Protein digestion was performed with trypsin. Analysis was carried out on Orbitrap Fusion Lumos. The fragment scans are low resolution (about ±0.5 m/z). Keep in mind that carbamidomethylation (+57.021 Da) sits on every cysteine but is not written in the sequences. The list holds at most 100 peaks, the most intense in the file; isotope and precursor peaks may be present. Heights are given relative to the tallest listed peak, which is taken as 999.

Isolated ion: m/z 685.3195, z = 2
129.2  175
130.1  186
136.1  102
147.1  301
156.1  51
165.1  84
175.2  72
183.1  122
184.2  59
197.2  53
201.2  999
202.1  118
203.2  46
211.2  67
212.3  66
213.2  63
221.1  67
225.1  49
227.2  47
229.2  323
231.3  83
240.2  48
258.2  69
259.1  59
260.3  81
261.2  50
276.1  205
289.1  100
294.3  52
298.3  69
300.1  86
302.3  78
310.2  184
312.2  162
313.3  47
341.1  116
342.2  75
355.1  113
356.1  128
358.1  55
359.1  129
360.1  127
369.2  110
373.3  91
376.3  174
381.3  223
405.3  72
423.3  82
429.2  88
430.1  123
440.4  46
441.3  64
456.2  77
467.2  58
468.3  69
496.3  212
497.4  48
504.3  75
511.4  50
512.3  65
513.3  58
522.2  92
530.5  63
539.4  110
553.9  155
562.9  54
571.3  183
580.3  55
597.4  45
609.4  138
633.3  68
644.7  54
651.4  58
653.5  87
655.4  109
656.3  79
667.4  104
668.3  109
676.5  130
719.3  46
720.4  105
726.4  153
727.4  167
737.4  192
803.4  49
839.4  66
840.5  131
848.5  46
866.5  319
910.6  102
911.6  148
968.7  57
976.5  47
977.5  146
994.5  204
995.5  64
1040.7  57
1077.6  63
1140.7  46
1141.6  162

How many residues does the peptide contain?
Number of residues: 11.

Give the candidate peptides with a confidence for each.
DIM[Oxidation]QEQLDAYK
Conf.: 99%

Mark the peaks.
147.1 y1 | 310.2 y2 | 381.3 y3 | 496.3 y4 | 609.4 y5 | 737.4 y6 | 369.2 y6++ | 866.5 y7 | 994.5 y8 | 1141.6 y9 | 571.3 y9++ | 229.2 b2 | 376.3 b3 | 504.3 b4 | 633.3 b5 | 129.2 y1-H2O | 130.1 y1-NH3 | 719.3 y6-H2O | 720.4 y6-NH3 | 848.5 y7-H2O | 976.5 y8-H2O | 977.5 y8-NH3 | 211.2 b2-H2O | 358.1 b3-H2O | 201.2 a2 | 676.5 precursor-H2O++ | 136.1 immonium Y | 497.4 y4 isotope | 995.5 y8 isotope

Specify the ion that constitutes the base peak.
That peak, m/z 201.2, is a2: the first 2 residues (DI), charge 1+, minus CO.

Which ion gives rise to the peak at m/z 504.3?
Peak at m/z 504.3, assigned b4: the first 4 residues (DIMQ), charge 1+.

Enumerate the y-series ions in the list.
y1, y2, y3, y4, y5, y6, y7, y8 and y9.